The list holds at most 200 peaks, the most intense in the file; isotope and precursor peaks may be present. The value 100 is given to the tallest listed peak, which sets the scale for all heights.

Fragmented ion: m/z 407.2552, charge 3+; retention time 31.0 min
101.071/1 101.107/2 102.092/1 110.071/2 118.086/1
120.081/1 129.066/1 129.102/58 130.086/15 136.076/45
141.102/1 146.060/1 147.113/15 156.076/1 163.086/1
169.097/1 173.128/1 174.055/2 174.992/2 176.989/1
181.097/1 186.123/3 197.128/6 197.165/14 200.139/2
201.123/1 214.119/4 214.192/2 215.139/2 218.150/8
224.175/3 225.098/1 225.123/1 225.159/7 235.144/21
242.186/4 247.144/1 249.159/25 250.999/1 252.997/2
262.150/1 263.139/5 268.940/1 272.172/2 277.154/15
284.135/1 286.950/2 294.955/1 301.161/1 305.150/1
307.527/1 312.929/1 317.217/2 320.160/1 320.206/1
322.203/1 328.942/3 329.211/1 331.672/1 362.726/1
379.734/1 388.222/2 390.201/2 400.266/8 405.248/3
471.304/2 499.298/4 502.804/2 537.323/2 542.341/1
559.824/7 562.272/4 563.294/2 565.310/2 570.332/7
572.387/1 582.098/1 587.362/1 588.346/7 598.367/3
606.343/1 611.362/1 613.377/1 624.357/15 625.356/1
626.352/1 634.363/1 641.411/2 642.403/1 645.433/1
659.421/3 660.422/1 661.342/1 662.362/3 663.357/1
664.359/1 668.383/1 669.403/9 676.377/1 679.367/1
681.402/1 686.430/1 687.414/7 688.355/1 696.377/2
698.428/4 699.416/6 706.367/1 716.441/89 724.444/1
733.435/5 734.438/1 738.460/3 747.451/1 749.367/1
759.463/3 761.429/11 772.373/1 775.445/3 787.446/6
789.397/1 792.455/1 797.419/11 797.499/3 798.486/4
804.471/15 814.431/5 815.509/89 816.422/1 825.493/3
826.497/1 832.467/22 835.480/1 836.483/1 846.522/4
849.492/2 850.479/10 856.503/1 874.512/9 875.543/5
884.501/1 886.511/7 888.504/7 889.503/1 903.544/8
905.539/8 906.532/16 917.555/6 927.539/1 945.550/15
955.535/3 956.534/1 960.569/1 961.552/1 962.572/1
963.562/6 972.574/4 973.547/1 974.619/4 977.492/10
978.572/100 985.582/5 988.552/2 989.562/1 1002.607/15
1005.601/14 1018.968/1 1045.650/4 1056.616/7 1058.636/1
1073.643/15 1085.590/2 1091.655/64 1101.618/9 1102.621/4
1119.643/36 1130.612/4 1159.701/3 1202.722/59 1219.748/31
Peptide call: KLYVGSRVVAK (99%)
PTMs: none | Calculated mass: 1218.7448 Da | Precursor error: -0.9 ppm | Cleavages seen: 10 of 10 | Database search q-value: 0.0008 | Species: Homo sapiens | Precursor neutral mass: 1218.744 Da
Peak labels:
101.11  a1
129.10  y1-H2O
130.09  y1-NH3
136.08  imm(Y)
147.11  y1
200.14  y2-H2O
201.12  y2-NH3
214.19  a2
218.15  y2
224.18  b2-H2O
225.16  b2-NH3
235.14  internal-YV-CO
242.19  b2
249.16  internal-LY-CO
263.14  internal-YV
277.15  internal-LY
301.16  internal-GSR
317.22  y3
320.16  internal-YVG
388.22  b3-NH3
405.25  b3
537.32  b10²⁺
572.39  y5
641.41  y6-H2O
659.42  y6
660.42  y6 isotope
698.43  y7-H2O
699.42  y7-NH3
716.44  y7
787.45  b7-NH3
797.50  y8-H2O
798.49  y8-NH3
804.47  b7
815.51  y8
875.54  a8
886.51  b8-NH3
903.54  b8
960.57  y9-H2O
961.55  y9-NH3
974.62  a9
978.57  y9
985.58  b9-NH3
1002.61  b9
1045.65  a10
1056.62  b10-NH3
1073.64  b10
1091.66  y10
1219.75  parent

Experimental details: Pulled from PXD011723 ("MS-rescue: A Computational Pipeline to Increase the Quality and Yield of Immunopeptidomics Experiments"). The origin of the sample is Homo sapiens. Conditions of this sample: strain: Jurkat; material: cells; health: T-cell acute lymphoblastic leukemia; treatment: lysis with Triton X-100; dose: 0.113% (w/v); detergent concentration: high relative to critical micelle concentration; extract: HLA class I immunoprecipitation (W6/32); fraction: pooled odd fractions. Sample preparation did not include digestion with a protease. The mass spectrometer used for acquisition was Orbitrap Fusion Lumos.